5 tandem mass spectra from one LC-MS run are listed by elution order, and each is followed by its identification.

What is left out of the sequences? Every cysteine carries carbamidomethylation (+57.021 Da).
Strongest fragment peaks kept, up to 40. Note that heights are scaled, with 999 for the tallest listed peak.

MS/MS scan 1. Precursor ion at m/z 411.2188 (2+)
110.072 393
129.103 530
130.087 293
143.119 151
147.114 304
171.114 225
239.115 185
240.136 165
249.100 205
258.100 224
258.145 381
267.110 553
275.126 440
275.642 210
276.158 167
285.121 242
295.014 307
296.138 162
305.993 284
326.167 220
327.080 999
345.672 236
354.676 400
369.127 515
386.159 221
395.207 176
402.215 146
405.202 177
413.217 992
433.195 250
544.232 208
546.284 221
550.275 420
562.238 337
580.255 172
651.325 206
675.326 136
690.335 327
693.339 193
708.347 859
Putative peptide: LGTHHEK - very high, 99%
PTMs: none; Theoretical neutral mass: 820.4192 Da
Fragment assignments:
110.072 393 imm(H)
129.103 530 y1-H2O
130.087 293 y1-NH3
143.119 151 a2
147.114 304 y1
171.114 225 b2
239.115 185 internal TH
240.136 165 none
249.100 205 internal HE-H2O
258.100 224 none
258.145 381 y2-H2O
267.110 553 internal HE
275.126 440 internal HH
275.642 210 y4++
276.158 167 y2
285.121 242 none
295.014 307 none
296.138 162 internal GTH
305.993 284 none
326.167 220 y5++
327.080 999 none
345.672 236 y6-H2O++
354.676 400 y6++
369.127 515 none
386.159 221 none
395.207 176 y3-H2O
402.215 146 parent-H2O++
405.202 177 none
413.217 992 y3
433.195 250 internal GTHH
544.232 208 none
546.284 221 b5
550.275 420 y4
562.238 337 none
580.255 172 none
651.325 206 y5
675.326 136 b6
690.335 327 y6-H2O
693.339 193 none
708.347 859 y6

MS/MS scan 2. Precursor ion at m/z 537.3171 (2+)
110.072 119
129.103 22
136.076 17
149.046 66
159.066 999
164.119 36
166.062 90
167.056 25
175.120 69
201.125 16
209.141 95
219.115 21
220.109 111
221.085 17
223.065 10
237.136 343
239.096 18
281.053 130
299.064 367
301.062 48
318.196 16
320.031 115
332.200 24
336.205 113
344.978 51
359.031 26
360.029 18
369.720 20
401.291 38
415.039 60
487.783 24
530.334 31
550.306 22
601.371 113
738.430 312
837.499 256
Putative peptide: VHVHAELLR - very high, 99%
PTMs: none; Theoretical neutral mass: 1072.6142 Da; Source protein: Huntingtin-interacting protein 1-related protein (HIP1R, O75146)
Fragment assignments:
110.072 119 imm(H)
129.103 22 none
136.076 17 none
149.046 66 none
159.066 999 none
164.119 36 none
166.062 90 none
167.056 25 none
175.120 69 y1
201.125 16 none
209.141 95 a2
219.115 21 none
220.109 111 none
221.085 17 none
223.065 10 none
237.136 343 b2
239.096 18 none
281.053 130 none
299.064 367 none
301.062 48 none
318.196 16 b3-H2O
320.031 115 none
332.200 24 none
336.205 113 b3
344.978 51 none
359.031 26 none
360.029 18 none
369.720 20 y6++
401.291 38 y3
415.039 60 none
487.783 24 y8++
530.334 31 y4
550.306 22 none
601.371 113 y5
738.430 312 y6
837.499 256 y7

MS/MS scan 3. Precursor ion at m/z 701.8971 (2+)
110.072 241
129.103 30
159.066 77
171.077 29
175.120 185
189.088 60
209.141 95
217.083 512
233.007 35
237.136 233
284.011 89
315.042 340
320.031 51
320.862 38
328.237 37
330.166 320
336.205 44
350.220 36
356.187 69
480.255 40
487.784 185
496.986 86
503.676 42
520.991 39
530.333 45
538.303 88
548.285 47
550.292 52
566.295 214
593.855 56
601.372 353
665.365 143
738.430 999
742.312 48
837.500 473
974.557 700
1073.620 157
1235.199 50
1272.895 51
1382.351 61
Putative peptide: SELVHVHAELLR - very high, 99%
PTMs: none; Theoretical neutral mass: 1401.7728 Da; Source protein: Huntingtin-interacting protein 1-related protein (HIP1R, O75146)
Fragment assignments:
110.072 241 imm(H)
129.103 30 none
159.066 77 none
171.077 29 none
175.120 185 y1
189.088 60 a2
209.141 95 internal VH-CO
217.083 512 b2
233.007 35 none
237.136 233 internal VH
284.011 89 none
315.042 340 none
320.031 51 none
320.862 38 none
328.237 37 none
330.166 320 b3
336.205 44 internal VHV
350.220 36 internal LVH
356.187 69 none
480.255 40 none
487.784 185 y8++
496.986 86 none
503.676 42 none
520.991 39 none
530.333 45 y4
538.303 88 a5
548.285 47 b5-H2O
550.292 52 none
566.295 214 b5
593.855 56 y10++
601.372 353 y5
665.365 143 b6
738.430 999 y6
742.312 48 none
837.500 473 y7
974.557 700 y8
1073.620 157 y9
1235.199 50 none
1272.895 51 none
1382.351 61 none

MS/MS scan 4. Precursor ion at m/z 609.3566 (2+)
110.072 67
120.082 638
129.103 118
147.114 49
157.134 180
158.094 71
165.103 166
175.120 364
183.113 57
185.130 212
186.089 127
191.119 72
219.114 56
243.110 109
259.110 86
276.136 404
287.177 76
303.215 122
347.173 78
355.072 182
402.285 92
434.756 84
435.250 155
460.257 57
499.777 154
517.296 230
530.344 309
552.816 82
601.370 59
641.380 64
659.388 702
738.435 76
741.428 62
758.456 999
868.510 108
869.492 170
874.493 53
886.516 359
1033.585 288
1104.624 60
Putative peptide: LAFQVEQVKR - very high, 99%
PTMs: none; Theoretical neutral mass: 1216.6928 Da; Source protein: Huntingtin-interacting protein 1-related protein (HIP1R, O75146)
Fragment assignments:
110.072 67 none
120.082 638 imm(F)
129.103 118 none
147.114 49 none
157.134 180 a2
158.094 71 y1-NH3
165.103 166 none
175.120 364 y1
183.113 57 none
185.130 212 b2
186.089 127 none
191.119 72 internal AF-CO
219.114 56 internal AF
243.110 109 none
259.110 86 none
276.136 404 internal FQ
287.177 76 none
303.215 122 y2
347.173 78 internal AFQ
355.072 182 none
402.285 92 y3
434.756 84 y7-H2O++
435.250 155 y7-NH3++
460.257 57 b4
499.777 154 none
517.296 230 y8++
530.344 309 y4
552.816 82 y9++
601.370 59 none
641.380 64 y5-H2O
659.388 702 y5
738.435 76 none
741.428 62 y6-NH3
758.456 999 y6
868.510 108 y7-H2O
869.492 170 y7-NH3
874.493 53 none
886.516 359 y7
1033.585 288 y8
1104.624 60 y9

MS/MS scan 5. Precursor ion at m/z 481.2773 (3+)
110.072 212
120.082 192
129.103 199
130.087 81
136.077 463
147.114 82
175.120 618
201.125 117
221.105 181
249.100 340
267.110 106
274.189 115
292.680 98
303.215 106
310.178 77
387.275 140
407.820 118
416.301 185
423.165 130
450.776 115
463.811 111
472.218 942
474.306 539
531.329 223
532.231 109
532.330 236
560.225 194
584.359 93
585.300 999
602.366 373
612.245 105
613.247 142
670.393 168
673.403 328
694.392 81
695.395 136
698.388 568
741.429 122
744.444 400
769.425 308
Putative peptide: READLLAAQSLVR - very high, 99%
PTMs: none; Theoretical neutral mass: 1440.8049 Da; Source protein: Huntingtin-interacting protein 1-related protein (HIP1R, O75146)
Fragment assignments:
110.072 212 none
120.082 192 none
129.103 199 none
130.087 81 none
136.077 463 none
147.114 82 none
175.120 618 y1
201.125 117 internal SL
221.105 181 none
249.100 340 none
267.110 106 none
274.189 115 y2
292.680 98 y5-H2O++
303.215 106 none
310.178 77 none
387.275 140 y3
407.820 118 none
416.301 185 none
423.165 130 none
450.776 115 none
463.811 111 none
472.218 942 b4
474.306 539 y4
531.329 223 none
532.231 109 none
532.330 236 none
560.225 194 none
584.359 93 y5-H2O
585.300 999 b5
602.366 373 y5
612.245 105 none
613.247 142 none
670.393 168 a6
673.403 328 y6
694.392 81 none
695.395 136 none
698.388 568 b6
741.429 122 a7
744.444 400 y7
769.425 308 b7

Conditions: The material is from Homo sapiens. Fragmentation was done with HCD.